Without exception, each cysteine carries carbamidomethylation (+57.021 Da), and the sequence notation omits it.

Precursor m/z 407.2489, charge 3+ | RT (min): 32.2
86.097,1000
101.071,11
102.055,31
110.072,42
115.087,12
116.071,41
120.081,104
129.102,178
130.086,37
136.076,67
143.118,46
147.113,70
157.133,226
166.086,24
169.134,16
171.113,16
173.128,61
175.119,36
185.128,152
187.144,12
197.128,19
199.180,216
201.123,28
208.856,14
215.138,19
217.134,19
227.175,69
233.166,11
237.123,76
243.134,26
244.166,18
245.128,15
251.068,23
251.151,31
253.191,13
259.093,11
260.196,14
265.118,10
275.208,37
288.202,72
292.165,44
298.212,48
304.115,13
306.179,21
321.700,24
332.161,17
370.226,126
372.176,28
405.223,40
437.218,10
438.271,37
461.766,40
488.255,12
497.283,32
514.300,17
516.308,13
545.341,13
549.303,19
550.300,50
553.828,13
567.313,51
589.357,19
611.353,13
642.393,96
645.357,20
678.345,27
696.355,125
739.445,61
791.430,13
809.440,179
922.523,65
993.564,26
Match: ILALLEEYKK (99%)
Modified residues: none
Formula: C58H98N12O16
Monoisotopic mass: 1218.7224 Da
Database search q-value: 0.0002
Protein: Uncharacterized protein (pdam_00013787, A0A3M6UFL9)
Neutral mass: 1218.725 Da
Marked peaks: {"imm(L/I)": 86.097, "imm(E)": 102.055, "y1-H2O": 129.102, "y1-NH3": 130.086, "imm(Y)": 136.076, "y1": 147.113, "LA-CO internal": 157.133, "LA internal": 185.128, "a2": 199.180, "LE-CO internal": 215.138, "b2": 227.175, "LE internal": 243.134, "EE internal": 259.093, "y2": 275.208, "YK internal": 292.165, "b3": 298.212, "LEE internal": 372.176, "y6++": 405.223, "y3": 438.271, "y7++": 461.766, "y8++": 497.283, "y4-H2O": 549.303, "y9++": 553.828, "y4": 567.313, "y5-H2O": 678.345, "y5": 696.355, "y6-H2O": 791.430, "y6": 809.440, "y7": 922.523, "y8": 993.564}

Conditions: Sample: Pocillopora acuta. Sample details: material: whole larvae (pool of 10); time: planula larva. Enzymatic digestion was performed using trypsin. The peptide ions were fragmented by HCD; the mass spectrometer was Q Exactive HF.